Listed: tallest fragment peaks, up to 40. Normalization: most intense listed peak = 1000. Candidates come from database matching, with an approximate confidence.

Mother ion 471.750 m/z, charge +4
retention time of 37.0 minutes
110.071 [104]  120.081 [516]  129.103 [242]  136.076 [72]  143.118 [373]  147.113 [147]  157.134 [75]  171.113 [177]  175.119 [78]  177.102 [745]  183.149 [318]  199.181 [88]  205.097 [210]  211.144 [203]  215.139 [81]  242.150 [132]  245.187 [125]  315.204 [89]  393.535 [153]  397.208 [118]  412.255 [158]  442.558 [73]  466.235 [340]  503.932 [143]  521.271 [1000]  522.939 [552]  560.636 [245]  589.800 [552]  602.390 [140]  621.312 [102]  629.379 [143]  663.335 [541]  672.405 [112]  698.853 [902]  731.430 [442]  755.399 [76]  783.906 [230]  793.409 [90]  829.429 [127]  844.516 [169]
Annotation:
* 110.071 = imm H
* 120.081 = imm F
* 143.118 = int LG-CO
* 171.113 = int LG
* 175.119 = y1
* 177.102 = a2
* 205.097 = b2
* 242.150 = int GIA
* 393.535 = y9 3+
* 442.558 = y10 3+
* 466.235 = y11 3+
* 503.932 = y12 3+
* 521.271 = y8 2+
* 522.939 = y13 3+
* 560.636 = y14 3+
* 589.800 = y9 2+
* 663.335 = y10 2+
* 698.853 = y11 2+
* 755.399 = y12 2+
* 783.906 = y13 2+
Rank 1: GFLGIAFHPSFQHNRR
Chance of being right: 99%
Monoisotopic mass: 1882.9703 Da; Matched intensity: 70%; Bond coverage: 8 of 15; Residues the ladder does not order: G1-F2, P9-R15

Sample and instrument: Experimental condition: run type: standard. Dissociation method: HCD. The sample consists of synthetic peptides.